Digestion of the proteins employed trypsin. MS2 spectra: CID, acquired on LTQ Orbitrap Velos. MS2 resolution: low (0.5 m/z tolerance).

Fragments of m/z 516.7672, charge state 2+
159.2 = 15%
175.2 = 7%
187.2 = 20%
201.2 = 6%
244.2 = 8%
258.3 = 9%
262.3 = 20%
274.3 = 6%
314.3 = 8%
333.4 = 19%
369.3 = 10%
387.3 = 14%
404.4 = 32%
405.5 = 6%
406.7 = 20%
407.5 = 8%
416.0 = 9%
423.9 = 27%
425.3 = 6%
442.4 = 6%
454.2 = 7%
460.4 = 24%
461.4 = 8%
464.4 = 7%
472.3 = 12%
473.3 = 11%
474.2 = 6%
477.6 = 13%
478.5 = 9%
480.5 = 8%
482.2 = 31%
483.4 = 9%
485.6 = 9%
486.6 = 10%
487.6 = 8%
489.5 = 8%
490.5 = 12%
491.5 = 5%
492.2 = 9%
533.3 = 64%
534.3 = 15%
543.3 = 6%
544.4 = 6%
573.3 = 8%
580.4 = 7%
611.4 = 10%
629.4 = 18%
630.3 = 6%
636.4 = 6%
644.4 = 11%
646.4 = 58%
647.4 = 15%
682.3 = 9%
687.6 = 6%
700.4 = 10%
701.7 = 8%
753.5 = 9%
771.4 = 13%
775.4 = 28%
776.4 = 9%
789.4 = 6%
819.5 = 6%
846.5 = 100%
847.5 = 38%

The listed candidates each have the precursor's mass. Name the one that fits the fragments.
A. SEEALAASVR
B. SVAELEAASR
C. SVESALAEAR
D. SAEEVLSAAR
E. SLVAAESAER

Answer B: SVAELEAASR. Count the b and y ions that match: 4 for A, 16 for B, 7 for C, 5 for D and 4 for E.

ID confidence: 0.99
Labelled peaks: [(846.5, "y8"), (533.3, "y5"), (646.4, "y6"), (847.5, "y8 iso1"), (404.4, "y4"), (775.4, "y7"), (423.9, "y8^2"), (187.2, "b2"), (262.3, "y2"), (333.4, "y3"), (629.4, "b6"), (647.4, "y6 iso1"), (159.2, "a2"), (534.3, "y5 iso1"), (387.3, "b4"), (771.4, "b8"), (472.3, "a5"), (611.4, "b6-H2O"), (700.4, "b7"), (258.3, "b3"), (753.5, "b8-H2O"), (776.4, "y7 iso1"), (682.3, "b7-H2O"), (244.2, "y2-H2O"), (175.2, "y1"), (405.5, "y4 iso1"), (630.3, "b6 iso1")]